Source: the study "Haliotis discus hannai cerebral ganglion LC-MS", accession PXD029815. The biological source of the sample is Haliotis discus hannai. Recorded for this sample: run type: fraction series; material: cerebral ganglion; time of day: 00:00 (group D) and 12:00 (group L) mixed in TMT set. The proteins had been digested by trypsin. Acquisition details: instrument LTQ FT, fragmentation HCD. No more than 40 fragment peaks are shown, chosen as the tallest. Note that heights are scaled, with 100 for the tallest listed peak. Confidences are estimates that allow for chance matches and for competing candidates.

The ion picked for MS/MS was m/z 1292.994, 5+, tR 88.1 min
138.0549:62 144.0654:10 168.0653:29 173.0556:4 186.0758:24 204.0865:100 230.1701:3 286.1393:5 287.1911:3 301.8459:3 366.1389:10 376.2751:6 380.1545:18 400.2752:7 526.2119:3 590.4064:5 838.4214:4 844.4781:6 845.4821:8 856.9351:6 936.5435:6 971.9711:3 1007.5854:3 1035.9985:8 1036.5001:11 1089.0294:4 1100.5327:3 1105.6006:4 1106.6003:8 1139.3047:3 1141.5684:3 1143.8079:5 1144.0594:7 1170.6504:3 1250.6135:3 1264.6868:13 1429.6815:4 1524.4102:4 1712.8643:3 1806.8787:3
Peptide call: no peptide assigned
Precursor neutral mass: 6459.934 Da